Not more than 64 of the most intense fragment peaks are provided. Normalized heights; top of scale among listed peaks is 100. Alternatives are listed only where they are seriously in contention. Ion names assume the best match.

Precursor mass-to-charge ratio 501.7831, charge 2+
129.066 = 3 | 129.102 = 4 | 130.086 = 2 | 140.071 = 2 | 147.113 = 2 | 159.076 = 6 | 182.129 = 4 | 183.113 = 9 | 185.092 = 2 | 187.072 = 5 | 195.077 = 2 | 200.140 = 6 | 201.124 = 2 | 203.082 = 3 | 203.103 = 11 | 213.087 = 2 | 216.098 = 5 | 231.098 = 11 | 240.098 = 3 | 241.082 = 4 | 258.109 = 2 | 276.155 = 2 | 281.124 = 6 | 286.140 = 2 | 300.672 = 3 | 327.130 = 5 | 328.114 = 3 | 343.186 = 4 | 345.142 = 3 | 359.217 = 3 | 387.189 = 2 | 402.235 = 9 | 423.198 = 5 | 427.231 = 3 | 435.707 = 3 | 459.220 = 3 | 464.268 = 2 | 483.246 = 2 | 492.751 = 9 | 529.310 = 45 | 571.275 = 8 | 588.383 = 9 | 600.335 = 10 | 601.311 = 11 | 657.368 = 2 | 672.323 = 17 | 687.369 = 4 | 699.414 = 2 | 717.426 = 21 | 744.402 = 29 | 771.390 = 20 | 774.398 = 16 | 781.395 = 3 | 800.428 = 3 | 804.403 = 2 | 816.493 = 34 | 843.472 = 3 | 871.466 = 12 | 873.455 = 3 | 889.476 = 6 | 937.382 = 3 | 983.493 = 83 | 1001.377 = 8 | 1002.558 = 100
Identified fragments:
588.383	y_5
717.426	y_6 +E
359.217	y_6++
816.493	y_7 +V
187.072	b_2 +GE
286.140	b_3 +V
800.428	b_7
871.466	b_8 +A
699.414	y_6-H2O
464.268	y_8-H2O++
427.231	b_8-H2O++
159.076	a_2
843.472	a_8
1002.558	prec
Match: GEVETRKAL
Probability: 99%
Alternatives: n/a
Modified residues: none | Chemical formula: C42H75N13O15 | Matched intensity: 33% | Backbone bonds with an ion: 5 of 8 | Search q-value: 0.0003 | Source protein: Nuclear envelope integral membrane protein 1 (NEMP1, O14524) | Residues: 351-359 | Residues the ladder does not order: G1-E2, T5-K7
Likely also present: QESQPRSGL/2 at m/z 501.25, with b_2 258.109, y_3 276.155, b_3 345.142, y_5 529.310, y_6 657.368, y_7 744.402

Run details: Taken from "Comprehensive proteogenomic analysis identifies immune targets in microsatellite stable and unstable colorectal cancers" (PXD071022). Sample source (organism): Homo sapiens. Prep note: protease digestion skipped. The peptides were measured on Orbitrap Ascend.